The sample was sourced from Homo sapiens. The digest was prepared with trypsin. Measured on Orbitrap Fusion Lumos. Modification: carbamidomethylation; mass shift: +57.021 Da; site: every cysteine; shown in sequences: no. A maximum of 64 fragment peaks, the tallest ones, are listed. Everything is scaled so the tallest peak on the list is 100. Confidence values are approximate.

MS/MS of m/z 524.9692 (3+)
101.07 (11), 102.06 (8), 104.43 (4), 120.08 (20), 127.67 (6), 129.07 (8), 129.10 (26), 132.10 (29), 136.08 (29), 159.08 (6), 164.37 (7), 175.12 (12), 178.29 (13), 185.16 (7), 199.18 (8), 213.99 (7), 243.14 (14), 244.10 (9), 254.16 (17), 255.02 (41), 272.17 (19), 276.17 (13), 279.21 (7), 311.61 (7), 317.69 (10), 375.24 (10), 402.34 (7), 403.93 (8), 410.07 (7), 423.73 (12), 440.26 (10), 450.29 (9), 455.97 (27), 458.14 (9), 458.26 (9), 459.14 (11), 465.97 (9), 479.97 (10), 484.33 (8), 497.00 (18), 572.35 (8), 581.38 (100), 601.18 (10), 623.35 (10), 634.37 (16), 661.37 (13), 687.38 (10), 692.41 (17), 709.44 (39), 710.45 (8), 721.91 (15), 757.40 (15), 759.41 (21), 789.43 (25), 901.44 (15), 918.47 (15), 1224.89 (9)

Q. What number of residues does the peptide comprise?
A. The peptide has 13 residues.

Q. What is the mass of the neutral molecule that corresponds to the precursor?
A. It comes to 1571.886 Da, via (m/z − 1.00728) × 3.

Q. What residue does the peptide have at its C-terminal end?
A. That is leucine or isoleucine (L/I).

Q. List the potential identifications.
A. FKVLM(ox)TQQPRPVL
Estimated confidence: confident

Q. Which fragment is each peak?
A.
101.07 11 immonium Q
102.06 8 unassigned
104.43 4 unassigned
120.08 20 immonium F
127.67 6 unassigned
129.07 8 unassigned
129.10 26 unassigned
132.10 29 y1
136.08 29 unassigned
159.08 6 unassigned
164.37 7 unassigned
175.12 12 unassigned
178.29 13 unassigned
185.16 7 unassigned
199.18 8 unassigned
213.99 7 unassigned
243.14 14 unassigned
244.10 9 unassigned
254.16 17 unassigned
255.02 41 unassigned
272.17 19 unassigned
276.17 13 b2
279.21 7 unassigned
311.61 7 unassigned
317.69 10 unassigned
375.24 10 b3
402.34 7 unassigned
403.93 8 unassigned
410.07 7 unassigned
423.73 12 b7-H2O(2+)
440.26 10 unassigned
450.29 9 int. PRPV
455.97 27 unassigned
458.14 9 unassigned
458.26 9 unassigned
459.14 11 unassigned
465.97 9 unassigned
479.97 10 unassigned
484.33 8 y4
497.00 18 unassigned
572.35 8 unassigned
581.38 100 y5
601.18 10 unassigned
623.35 10 b10(2+)
634.37 16 unassigned
661.37 13 unassigned
687.38 10 unassigned
692.41 17 y6-NH3
709.44 39 y6
710.45 8 unassigned
721.91 15 unassigned
757.40 15 unassigned
759.41 21 unassigned
789.43 25 unassigned
901.44 15 unassigned
918.47 15 unassigned
1224.89 9 unassigned

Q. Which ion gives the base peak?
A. The m/z 581.38 peak is y5, meaning the last 5 residues (PRPVL), charge 1+.

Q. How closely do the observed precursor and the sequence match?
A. Error in ppm: 0.0 (calculated m/z 524.9692).

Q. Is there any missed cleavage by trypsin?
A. Missed cleavage count: 1; located after K2.

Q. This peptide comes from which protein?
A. H/ACA ribonucleoprotein complex subunit 3 (NOP10, Q9NPE3), residues 52 to 64.